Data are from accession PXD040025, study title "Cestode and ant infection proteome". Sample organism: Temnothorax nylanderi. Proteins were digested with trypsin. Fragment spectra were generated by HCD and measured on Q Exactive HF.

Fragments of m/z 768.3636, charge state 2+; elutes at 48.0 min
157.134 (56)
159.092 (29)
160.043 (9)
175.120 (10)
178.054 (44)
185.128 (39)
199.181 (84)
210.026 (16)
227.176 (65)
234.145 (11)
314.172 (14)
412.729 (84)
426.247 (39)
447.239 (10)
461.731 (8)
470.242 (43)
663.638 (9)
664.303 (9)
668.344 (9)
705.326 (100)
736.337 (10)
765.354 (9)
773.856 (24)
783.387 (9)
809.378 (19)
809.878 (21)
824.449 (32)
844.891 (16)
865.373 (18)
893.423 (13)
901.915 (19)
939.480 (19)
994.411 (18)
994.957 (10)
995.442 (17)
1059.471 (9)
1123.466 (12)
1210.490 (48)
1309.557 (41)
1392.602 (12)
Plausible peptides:
1) IIVSEEENC(cam)DISK (strong)
PTMs: carbamidomethylation on C9 | Calculated mass: 1534.7185 Da | Precursor error: -3.8 ppm | Intensity explained: 29% | Measured neutral mass: 1534.713 Da
Peak assignments: a2 at 199.181, b2 at 227.176, y2 at 234.145, y6 at 736.337, y7 at 865.373, y8 at 994.411, y9 at 1123.466, y10 at 1210.490, y11 at 1309.557
Probable co-eluting peptide: ALEWNAAHPEEDDGGQRPPGR [z=3] - y1 at 175.120, b2 at 185.128, b3 at 314.172, y4 at 426.247, y8 at 824.449, b8 at 893.423, y9 at 939.480